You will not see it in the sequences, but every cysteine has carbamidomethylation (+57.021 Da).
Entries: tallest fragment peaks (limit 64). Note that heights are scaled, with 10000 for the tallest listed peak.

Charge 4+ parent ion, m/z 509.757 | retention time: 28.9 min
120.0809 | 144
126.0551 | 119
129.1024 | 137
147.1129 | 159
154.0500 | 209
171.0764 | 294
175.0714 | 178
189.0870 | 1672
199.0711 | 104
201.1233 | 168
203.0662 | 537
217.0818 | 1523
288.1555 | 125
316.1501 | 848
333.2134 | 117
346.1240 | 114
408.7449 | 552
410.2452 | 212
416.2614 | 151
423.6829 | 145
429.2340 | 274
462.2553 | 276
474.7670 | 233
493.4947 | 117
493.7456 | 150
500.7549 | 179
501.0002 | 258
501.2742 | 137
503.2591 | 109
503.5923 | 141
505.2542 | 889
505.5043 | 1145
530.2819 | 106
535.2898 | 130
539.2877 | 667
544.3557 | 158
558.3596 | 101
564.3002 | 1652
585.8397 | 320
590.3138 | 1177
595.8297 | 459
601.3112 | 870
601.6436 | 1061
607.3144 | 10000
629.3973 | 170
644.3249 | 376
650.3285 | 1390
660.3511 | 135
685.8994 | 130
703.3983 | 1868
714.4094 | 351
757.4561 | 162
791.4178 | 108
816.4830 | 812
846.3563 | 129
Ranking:
1. SEESRQEIEEFQKLQR: almost certain, 99%
Molecular formula: C85H138N26O32
Monoisotopic mass: 2034.9970 Da
Bonds covered: 11 of 15
Neutral mass: 2034.999 Da
Stretches of unproven order: R5-Q6, F11-Q12, L14-R16
Assigned peaks:
  120.0809 imm(F)
  189.0870 a2
  199.0711 b2-H2O
  217.0818 b2
  346.1240 b3
  410.2452 y6++
  416.2614 y3
  423.6829 b7++
  474.7670 y7++
  505.2542 precursor-H2O++++
  505.5043 precursor-NH3++++
  530.2819 y8-H2O++
  535.2898 y12+++
  539.2877 y8++
  544.3557 y4
  564.3002 y13+++
  595.8297 y9++
  607.3144 y14+++
  650.3285 y15+++
  660.3511 y10++
  846.3563 b7

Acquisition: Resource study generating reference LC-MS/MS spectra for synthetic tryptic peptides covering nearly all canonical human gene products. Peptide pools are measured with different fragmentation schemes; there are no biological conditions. Experimental condition: run type: standard. Fragmentation by HCD. Sample: chemically synthesised peptides.